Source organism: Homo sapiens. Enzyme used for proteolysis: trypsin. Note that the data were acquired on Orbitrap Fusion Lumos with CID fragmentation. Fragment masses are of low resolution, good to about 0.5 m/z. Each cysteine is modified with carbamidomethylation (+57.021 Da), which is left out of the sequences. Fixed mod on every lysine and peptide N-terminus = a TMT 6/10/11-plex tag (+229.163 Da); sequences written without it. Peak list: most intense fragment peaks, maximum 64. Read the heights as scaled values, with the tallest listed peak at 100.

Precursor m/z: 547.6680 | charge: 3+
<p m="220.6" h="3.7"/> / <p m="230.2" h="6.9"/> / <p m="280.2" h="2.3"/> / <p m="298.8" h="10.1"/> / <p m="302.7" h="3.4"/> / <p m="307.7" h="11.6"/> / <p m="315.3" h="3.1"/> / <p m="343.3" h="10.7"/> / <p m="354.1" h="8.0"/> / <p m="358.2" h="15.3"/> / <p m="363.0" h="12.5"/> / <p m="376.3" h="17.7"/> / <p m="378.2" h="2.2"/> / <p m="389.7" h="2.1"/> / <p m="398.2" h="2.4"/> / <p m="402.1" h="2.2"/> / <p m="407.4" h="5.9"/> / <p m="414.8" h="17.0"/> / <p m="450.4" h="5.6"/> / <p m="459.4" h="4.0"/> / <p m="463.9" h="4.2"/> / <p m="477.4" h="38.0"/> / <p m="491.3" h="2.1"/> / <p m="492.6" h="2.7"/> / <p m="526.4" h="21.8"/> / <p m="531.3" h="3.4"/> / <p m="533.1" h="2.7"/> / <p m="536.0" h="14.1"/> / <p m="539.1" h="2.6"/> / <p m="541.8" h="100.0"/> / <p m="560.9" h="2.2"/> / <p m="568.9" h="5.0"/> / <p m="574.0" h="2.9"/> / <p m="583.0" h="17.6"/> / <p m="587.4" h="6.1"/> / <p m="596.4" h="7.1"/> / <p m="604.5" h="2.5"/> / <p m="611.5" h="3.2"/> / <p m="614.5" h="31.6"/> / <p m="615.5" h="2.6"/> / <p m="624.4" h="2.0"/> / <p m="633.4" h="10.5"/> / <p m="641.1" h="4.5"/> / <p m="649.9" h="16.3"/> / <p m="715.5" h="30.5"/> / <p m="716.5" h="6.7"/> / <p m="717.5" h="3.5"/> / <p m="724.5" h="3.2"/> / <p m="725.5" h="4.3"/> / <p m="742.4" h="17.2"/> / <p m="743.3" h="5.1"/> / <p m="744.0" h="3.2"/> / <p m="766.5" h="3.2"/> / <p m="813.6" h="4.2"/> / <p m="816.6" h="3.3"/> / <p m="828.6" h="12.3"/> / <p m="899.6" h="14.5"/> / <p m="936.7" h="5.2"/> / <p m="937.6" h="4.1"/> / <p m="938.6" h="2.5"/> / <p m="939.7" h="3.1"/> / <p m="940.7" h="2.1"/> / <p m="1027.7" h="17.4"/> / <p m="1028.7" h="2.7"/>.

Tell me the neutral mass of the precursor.
Multiplying (m/z − 1.00728) by 3 gives a neutral mass of 1639.982 Da.

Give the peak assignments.
376.3 is y1 +K | 477.4 is y2 +T | 614.5 is y3 +H | 307.7 is y3++ | 742.4 is y4 +Q | 813.6 is y5 +A | 407.4 is y5++ | 463.9 is y6++ +L | 649.9 is y9++ +PFQ | 343.3 is b1 +L | 587.4 is b3 +PF | 715.5 is b4 +Q | 828.6 is b5 +L | 414.8 is b5++ | 899.6 is b6 +A | 450.4 is b6++ | 1027.7 is b7 +Q | 583.0 is b8++ +H | 633.4 is b9++ +T | 459.4 is y2-H2O | 596.4 is y3-H2O | 724.5 is y4-H2O | 725.5 is y4-NH3 | 315.3 is a1 | 358.2 is y1-H2O or b4++ | 541.8 is precursor-H2O+++ | 615.5 is y3 M+1 | 716.5 is b4 M+1 | 743.3 is y4 M+1 | 1028.7 is b7 M+1

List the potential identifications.
LPFQLAQHTK
Estimated confidence: 99%

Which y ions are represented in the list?
y1, y2, y3, y4, y5, y6 and y9.